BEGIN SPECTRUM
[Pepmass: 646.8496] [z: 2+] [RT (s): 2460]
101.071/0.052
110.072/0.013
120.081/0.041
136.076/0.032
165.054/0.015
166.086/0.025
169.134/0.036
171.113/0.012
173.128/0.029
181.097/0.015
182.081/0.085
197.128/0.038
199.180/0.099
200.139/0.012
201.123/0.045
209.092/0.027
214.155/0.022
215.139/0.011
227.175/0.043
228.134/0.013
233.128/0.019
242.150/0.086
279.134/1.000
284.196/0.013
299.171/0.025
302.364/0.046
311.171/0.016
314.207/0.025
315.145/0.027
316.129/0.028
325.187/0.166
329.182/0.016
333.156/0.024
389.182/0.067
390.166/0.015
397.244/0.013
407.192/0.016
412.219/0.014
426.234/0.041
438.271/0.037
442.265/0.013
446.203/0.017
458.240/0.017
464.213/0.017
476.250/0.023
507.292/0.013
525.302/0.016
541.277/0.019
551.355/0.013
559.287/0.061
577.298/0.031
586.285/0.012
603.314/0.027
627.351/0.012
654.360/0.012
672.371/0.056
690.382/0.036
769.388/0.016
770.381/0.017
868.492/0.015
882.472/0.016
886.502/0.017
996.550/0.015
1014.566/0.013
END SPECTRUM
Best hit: LIGSAFTPVQPY, confident
Modified residues: none; Calculated monoisotopic mass: 1291.6812 Da; Bonds covered: 7 of 11; Observed mass: 1291.685 Da; Cleavage: one end was not made by the enzyme
Annotated peaks:
- immonium Q, 101.071
- immonium F, 120.081
- immonium Y, 136.076
- int(PV-CO), 169.134
- int(IG), 171.113
- y1, 182.081
- int(PV), 197.128
- a2, 199.180
- int(VQ-CO), 200.139
- b2, 227.175
- int(VQ), 228.134
- y2, 279.134
- b3, 284.196
- int(PVQ), 325.187
- int(IGSA), 329.182
- y3-H2O, 389.182
- y3-NH3, 390.166
- y3, 407.192
- int(TPVQ), 426.234
- b5, 442.265
- y5-NH3, 586.285
- y5, 603.314
- b7-H2O, 672.371
- b7, 690.382
- b9-H2O, 868.492
- b9, 886.502
- b10-H2O, 996.550
- b10, 1014.566

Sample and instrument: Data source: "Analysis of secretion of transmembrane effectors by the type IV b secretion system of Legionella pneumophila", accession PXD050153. Sample organism: Legionella pneumophila. Digestion of the proteins employed trypsin. The instrument in this experiment was Q Exactive; ions were fragmented by HCD.